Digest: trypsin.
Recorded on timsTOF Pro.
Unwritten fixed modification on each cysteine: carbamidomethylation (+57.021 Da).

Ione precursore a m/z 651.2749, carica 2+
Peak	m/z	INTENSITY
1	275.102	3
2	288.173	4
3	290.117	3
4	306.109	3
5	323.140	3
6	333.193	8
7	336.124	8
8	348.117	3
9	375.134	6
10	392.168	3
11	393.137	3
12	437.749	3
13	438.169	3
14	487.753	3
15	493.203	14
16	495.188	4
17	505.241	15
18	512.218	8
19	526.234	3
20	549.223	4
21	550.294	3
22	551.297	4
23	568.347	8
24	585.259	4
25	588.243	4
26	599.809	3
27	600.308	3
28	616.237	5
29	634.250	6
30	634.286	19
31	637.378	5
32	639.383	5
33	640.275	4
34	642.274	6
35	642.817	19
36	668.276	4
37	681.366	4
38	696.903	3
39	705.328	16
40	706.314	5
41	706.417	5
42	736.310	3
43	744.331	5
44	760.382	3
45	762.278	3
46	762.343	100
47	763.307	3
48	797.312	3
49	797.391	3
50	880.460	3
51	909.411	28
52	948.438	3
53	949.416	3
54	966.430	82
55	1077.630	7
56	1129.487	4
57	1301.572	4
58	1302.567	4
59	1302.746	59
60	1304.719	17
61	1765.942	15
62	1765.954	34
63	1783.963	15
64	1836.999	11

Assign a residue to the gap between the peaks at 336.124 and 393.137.
The gap amounts to 57.013; the matching residue is glycine (G) at residue mass 57.021.

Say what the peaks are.
333.193 y2 +WK, 505.241 y4 +GD, 634.286 y5 +E, 705.328 y6 +A, 762.343 y7 +G, 909.411 y8 +F, 966.430 y9 +G, 1129.487 y10 +Y, 336.124 b3 +DGY, 393.137 b4 +G, 668.276 b7 +FGA, 797.312 b8 +E, 744.331 y7-H2O, 948.438 y9-H2O, 949.416 y9-NH3, 585.259 y11-NH3++, 375.134 b4-H2O, 640.275 a7, 642.274 prec-H2O++

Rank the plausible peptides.
1. DGYGFGAEGDWK, confident, 99%

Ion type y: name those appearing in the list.
y2, y4, y5, y6, y7, y8, y9 and y10.